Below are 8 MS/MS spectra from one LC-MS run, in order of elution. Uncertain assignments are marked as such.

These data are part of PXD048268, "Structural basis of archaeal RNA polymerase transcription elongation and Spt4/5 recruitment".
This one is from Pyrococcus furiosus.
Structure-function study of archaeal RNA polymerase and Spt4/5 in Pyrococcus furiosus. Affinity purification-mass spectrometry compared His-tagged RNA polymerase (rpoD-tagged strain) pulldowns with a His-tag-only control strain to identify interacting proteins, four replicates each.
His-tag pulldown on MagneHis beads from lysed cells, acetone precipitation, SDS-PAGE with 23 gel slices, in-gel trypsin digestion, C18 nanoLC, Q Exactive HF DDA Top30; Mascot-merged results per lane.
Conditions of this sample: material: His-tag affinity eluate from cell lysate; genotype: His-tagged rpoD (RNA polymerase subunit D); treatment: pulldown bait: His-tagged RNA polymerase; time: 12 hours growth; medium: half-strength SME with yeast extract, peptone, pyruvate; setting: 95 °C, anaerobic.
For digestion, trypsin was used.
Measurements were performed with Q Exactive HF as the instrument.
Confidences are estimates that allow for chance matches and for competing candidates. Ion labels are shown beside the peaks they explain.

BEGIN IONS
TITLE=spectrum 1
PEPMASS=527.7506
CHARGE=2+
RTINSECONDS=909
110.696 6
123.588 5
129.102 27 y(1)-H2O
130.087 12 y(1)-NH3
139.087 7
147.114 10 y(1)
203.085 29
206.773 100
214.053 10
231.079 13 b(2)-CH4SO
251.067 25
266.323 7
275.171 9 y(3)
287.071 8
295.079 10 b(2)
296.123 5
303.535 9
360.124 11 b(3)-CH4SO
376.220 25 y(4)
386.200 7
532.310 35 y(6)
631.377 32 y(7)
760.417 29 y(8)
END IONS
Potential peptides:
1) M[Oxidation]M[Oxidation]EVGVTGAK, probability 99%
Modified residues: oxidation on M1 and oxidation on M2
Formula: C42H75N11O16S2
Calculated monoisotopic mass: 1053.4835 Da
Matched intensity: 50%
Cleavages seen: 6 of 9
Organism: Pyrococcus furiosus

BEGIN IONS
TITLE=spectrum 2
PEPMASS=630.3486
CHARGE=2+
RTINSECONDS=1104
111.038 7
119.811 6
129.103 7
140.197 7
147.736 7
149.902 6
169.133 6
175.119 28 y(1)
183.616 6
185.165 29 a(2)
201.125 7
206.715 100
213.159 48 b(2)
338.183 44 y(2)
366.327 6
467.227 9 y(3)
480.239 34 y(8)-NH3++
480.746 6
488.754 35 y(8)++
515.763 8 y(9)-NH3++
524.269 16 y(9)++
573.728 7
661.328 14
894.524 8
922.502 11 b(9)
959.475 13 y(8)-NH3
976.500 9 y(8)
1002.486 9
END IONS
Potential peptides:
1) LVAPGQAREYR, probability 99%
Modified residues: none
Formula: C55H90N18O16
Calculated monoisotopic mass: 1258.6782 Da
Matched intensity: 58%
Cleavages seen: 5 of 10
Organism: Pyrococcus furiosus

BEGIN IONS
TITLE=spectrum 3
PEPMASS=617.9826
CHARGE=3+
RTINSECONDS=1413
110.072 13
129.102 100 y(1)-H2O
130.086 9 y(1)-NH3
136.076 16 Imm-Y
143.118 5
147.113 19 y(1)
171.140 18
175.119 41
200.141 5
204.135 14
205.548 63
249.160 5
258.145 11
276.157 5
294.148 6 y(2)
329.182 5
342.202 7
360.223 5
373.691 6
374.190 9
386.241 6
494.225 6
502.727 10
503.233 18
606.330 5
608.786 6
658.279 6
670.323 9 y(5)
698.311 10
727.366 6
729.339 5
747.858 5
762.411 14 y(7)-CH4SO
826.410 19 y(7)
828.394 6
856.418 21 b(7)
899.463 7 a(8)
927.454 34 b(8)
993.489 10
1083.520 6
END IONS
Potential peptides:
1) VVNREEEAVGVVNYM[Oxidation]K, probability 90%
Modified residues: oxidation on M15
Formula: C79H130N22O27S
Calculated monoisotopic mass: 1850.9196 Da
Matched intensity: 44%
Cleavages seen: 6 of 15

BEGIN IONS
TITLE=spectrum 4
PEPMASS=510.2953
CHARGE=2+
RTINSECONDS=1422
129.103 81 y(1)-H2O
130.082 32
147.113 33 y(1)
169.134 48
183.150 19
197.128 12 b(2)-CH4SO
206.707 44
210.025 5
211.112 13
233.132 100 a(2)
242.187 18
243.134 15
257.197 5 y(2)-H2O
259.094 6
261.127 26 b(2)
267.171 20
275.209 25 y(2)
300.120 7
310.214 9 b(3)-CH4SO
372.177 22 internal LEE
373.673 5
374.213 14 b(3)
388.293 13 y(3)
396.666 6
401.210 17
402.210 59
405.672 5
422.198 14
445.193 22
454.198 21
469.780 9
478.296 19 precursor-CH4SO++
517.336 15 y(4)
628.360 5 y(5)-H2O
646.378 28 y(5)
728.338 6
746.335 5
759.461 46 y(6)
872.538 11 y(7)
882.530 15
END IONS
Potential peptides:
1) M[Oxidation]LLEELKK, probability 99%
Modified residues: oxidation on M1
Formula: C45H82N10O14S
Calculated monoisotopic mass: 1018.5733 Da
Matched intensity: 53%
Cleavages seen: 7 of 7
Organism: Pyrococcus furiosus

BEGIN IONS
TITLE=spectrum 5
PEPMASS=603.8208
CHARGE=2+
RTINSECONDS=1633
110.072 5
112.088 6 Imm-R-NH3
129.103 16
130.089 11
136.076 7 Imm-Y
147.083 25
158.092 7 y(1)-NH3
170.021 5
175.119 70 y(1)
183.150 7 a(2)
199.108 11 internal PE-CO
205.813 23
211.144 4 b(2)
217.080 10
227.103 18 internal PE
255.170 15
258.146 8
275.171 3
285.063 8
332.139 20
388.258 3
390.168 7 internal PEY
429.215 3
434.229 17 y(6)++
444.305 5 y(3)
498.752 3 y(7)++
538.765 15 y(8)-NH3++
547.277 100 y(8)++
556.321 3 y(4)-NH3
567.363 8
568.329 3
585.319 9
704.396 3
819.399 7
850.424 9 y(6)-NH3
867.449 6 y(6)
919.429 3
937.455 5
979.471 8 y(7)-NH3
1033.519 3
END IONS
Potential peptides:
1) IPEYMELRR, probability 99%
Modified residues: none
Formula: C53H87N15O15S
Calculated monoisotopic mass: 1205.6227 Da
Matched intensity: 61%
Cleavages seen: 5 of 8
Organism: Pyrococcus furiosus

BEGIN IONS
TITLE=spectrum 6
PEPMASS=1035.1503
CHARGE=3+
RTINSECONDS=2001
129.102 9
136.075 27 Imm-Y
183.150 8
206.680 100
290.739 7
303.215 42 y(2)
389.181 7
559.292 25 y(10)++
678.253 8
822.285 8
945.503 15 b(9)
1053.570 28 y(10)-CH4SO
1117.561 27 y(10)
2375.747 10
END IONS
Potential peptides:
1) KMSAVEVTVPDTYDDDGYPIEGGVM[Oxidation]DKR, probability 60%

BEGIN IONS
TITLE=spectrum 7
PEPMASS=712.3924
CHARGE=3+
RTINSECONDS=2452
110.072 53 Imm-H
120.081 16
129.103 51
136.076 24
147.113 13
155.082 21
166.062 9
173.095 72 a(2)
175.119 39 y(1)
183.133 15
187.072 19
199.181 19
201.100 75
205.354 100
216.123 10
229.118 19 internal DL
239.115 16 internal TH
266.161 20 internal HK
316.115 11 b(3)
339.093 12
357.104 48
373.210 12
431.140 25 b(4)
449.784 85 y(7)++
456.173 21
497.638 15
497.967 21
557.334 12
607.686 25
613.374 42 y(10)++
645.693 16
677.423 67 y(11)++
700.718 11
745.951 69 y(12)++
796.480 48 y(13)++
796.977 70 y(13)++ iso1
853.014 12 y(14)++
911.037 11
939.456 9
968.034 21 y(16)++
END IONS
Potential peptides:
1) AEDDLTHKLVDIIRINNR, probability 99%
Modified residues: none
Formula: C91H155N29O30
Calculated monoisotopic mass: 2134.1495 Da
Matched intensity: 53%
Cleavages seen: 9 of 17

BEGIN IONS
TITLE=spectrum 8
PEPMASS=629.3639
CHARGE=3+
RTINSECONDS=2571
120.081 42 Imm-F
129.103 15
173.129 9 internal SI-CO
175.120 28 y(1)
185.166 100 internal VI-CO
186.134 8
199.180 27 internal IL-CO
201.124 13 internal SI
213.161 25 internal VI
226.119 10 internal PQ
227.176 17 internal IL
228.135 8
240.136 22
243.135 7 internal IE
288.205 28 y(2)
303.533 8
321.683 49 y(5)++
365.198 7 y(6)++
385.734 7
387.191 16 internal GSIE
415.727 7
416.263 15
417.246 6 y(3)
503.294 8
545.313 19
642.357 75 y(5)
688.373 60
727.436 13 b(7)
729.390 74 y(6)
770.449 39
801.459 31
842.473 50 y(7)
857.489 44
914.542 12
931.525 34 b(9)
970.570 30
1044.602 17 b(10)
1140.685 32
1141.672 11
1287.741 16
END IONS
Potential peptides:
1) KVIGSIEFGILSPQEIR, probability 99%
Modified residues: none
Formula: C86H144N22O25
Calculated monoisotopic mass: 1885.0673 Da
Matched intensity: 62%
Cleavages seen: 8 of 16